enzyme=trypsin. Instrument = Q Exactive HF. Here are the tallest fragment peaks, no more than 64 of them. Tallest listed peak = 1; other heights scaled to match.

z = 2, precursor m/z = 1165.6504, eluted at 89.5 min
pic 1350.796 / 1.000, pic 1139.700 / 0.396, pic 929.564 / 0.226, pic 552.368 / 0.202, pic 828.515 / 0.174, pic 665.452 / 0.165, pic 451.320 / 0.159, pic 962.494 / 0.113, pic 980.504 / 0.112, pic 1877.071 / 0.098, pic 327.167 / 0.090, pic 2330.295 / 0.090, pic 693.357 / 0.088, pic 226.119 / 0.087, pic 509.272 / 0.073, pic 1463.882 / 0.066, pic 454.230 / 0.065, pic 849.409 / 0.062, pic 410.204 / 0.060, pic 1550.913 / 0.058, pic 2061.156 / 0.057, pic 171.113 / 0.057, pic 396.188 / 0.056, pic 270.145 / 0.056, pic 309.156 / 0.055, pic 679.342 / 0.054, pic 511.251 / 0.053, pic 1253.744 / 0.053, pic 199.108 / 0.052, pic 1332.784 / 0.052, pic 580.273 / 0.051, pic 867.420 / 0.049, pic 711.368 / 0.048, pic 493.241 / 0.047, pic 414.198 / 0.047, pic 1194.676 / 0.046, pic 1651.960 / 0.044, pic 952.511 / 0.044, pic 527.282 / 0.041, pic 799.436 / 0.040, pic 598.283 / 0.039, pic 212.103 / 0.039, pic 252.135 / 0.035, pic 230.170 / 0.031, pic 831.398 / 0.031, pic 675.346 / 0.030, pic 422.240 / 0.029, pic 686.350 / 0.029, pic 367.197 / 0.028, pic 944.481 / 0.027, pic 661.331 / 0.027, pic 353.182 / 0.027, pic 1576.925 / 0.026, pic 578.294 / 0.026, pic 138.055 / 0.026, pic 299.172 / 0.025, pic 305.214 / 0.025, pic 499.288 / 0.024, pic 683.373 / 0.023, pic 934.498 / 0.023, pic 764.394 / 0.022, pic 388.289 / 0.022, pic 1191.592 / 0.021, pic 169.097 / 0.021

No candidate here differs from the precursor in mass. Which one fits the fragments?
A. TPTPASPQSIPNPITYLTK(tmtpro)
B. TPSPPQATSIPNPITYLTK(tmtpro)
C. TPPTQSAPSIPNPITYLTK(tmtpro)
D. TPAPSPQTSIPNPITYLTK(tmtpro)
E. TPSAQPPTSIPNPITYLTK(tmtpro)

D, namely TPAPSPQTSIPNPITYLTK(tmtpro). Matched b and y ions by option: 14 for A, 16 for B, 14 for C, 21 for D and 16 for E.

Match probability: 99%
Marked peaks: 1350.796 (y9+); 1139.700 (y7+); 929.564 (y5+); 552.368 (y2+); 828.515 (y4+); 665.452 (y3+); 451.320 (y1+); 962.494 (b10-H2O+); 980.504 (b10+); 1877.071 (y14+); 327.167 (int. PQT); 2330.295 (precursor+); 226.119 (int. PQ); 1463.882 (y10+); 454.230 (b5+); 849.409 (b9-H2O+); 410.204 (int. PSPQ); 1550.913 (y11+); 2061.156 (y16+); 171.113 (a2+); 270.145 (b3+); 309.156 (int. PNP); 679.342 (b7+); 511.251 (int. PSPQT); 1253.744 (y8+); 199.108 (b2+); 1332.784 (y9-H2O+); 867.420 (b9+); 414.198 (int. SPQT); 1651.960 (y12+); 952.511 (a10+); 527.282 (int. PQTSI); 598.283 (int. PSPQTS); 212.103 (int. PN); 252.135 (b3-H2O+); 422.240 (int. IPNP); 686.350 (int. PNPITY); 367.197 (b4+); 661.331 (b7-H2O+); 353.182 (int. PAPS); 578.294 (int. PAPSPQ); 305.214 (intact tag); 1191.592 (b12+); 169.097 (int. PA)